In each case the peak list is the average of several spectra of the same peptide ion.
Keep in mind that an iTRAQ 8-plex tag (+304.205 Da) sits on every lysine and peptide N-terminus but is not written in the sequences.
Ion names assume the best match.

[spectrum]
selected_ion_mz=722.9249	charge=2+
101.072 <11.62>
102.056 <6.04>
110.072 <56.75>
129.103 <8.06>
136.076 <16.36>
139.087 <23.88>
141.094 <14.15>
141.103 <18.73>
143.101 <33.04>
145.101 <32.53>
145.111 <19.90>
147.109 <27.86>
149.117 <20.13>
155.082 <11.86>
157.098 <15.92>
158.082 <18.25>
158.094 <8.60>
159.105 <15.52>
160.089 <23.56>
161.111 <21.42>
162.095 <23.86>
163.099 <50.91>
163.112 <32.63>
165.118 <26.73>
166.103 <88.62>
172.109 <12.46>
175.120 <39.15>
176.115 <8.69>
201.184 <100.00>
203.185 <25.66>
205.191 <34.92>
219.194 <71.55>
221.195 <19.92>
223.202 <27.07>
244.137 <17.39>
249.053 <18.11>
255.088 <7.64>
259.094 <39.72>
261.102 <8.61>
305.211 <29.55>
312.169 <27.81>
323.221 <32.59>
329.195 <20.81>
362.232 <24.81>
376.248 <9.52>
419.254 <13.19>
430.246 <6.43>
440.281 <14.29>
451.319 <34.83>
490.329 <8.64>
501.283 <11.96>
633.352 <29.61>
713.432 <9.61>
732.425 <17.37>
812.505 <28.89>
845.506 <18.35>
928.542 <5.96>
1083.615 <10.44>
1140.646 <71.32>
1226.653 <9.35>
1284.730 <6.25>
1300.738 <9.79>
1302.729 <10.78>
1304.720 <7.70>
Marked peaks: 175.120 y1, 329.195 y3, 430.246 y4, 501.283 y5, 713.432 y7, 812.505 y8, 1083.615 y11, 362.232 b1, 419.254 b2, 633.352 b4, 732.425 b5, 845.506 b6, 158.094 y1-NH3, 312.169 y3-NH3, 490.329 a3, 305.211 cleaved tag
Top candidate: GGVDVLVATPGR
Estimated probability: 99%
Theoretical neutral mass: 1443.8352 Da; Share of listed intensity explained: 20%; Taxon: Escherichia coli; Order not shown by the fragments: V3-D4, P10-G11

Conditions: Sample: Escherichia coli. Fragmentation type: HCD.